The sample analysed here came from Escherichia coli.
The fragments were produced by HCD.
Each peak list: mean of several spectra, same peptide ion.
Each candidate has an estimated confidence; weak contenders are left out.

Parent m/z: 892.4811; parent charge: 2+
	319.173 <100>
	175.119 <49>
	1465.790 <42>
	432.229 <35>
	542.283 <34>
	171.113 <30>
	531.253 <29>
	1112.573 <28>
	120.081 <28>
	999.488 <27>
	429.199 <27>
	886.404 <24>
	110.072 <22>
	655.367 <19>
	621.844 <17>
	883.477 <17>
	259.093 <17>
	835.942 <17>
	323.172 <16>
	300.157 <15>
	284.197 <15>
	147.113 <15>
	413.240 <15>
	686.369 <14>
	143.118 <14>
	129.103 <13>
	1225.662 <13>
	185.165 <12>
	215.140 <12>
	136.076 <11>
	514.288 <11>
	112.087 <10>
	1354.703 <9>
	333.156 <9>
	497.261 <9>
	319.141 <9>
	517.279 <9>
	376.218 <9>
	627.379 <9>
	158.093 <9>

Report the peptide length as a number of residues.
Peptide length = 16 residues.

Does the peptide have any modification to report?
The answer is no.

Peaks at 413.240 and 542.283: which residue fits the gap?
The residue matching the gap of 129.043 is glutamate (E), residue mass 129.043.

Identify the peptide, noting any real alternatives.
* IGLEEIILSERPDGSR (confidence 99%)

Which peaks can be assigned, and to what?
immonium R-NH3 = 112.087, a2 = 143.118, y1-NH3 = 158.093, b2 = 171.113, y1 = 175.119, internal-EE = 259.093, b3 = 284.197, internal-GLE = 300.157, y3 = 319.173, b4 = 413.240, internal-GLEE = 429.199, a5 = 514.288, y5 = 531.253, b5 = 542.283, y11^2+ = 621.844, a6 = 627.379, b6 = 655.367, y12^2+ = 686.369, y15^2+ = 835.942, parent-H2O^2+ = 883.477, y8-NH3 = 886.404, y9-NH3 = 999.488, y10-NH3 = 1112.573, y11-NH3 = 1225.662, y12-NH3 = 1354.703, b13 = 1465.790

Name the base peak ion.
That's y3 at m/z 319.173, in other words the last 3 residues (GSR), charge 1+.

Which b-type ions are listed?
b2, b3, b4, b5, b6 and b13.

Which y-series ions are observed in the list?
y1, y3, y5, y11, y12 and y15.